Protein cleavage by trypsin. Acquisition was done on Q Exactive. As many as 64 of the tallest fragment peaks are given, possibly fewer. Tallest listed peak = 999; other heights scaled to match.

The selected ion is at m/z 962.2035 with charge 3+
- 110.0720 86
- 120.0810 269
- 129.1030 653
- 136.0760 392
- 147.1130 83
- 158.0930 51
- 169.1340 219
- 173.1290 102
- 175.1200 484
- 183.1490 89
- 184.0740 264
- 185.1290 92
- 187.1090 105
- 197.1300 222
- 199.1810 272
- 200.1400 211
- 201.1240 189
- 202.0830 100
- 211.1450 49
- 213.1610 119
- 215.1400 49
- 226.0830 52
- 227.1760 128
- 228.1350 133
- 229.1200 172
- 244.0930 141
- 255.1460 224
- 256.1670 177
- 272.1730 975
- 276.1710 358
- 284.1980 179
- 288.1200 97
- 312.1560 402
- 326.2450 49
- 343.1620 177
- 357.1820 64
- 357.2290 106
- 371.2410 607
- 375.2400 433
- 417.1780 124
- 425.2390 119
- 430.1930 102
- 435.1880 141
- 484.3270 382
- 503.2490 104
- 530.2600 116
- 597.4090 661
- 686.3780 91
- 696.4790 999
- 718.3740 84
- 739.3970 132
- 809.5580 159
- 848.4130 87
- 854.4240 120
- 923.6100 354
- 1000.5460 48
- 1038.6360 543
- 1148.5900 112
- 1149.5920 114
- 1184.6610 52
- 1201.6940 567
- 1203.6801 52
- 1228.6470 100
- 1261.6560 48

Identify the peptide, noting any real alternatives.
FKVPVDLSNIDVENLYDNIVLLVPR
Reliability: almost certain, 99%

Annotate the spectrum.
immonium F = 120.0810, immonium Y = 136.0760, y1-NH3 = 158.0930, internal-VP-CO = 169.1340, internal-LS-CO = 173.1290, y1 = 175.1200, internal-SN-H2O = 184.0740, internal-VP = 197.1300, internal-LL-CO = 199.1810, internal-LS = 201.1240, internal-SN = 202.0830, internal-IV = 213.1610, internal-EN-H2O = 226.0830, internal-LL = 227.1760, b4-NH3^2 = 228.1350, internal-DL = 229.1200, internal-EN = 244.0930, y2-NH3 = 255.1460, y2 = 272.1730, b2 = 276.1710, internal-PVD = 312.1560, internal-IVL = 326.2450, internal-NID = 343.1620, b3-H2O = 357.2290, y3 = 371.2410, b3 = 375.2400, internal-PVDL = 425.2390, internal-DLSN = 430.1930, y4 = 484.3270, y5 = 597.4090, b6 = 686.3780, y6 = 696.4790, y7 = 809.5580, y8 = 923.6100, b9 = 1000.5460, y9 = 1038.6360, y10-NH3 = 1184.6610, y10 = 1201.6940, b11 = 1228.6470

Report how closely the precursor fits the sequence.
m/z (calc) = 962.1988; error = +4.9 ppm.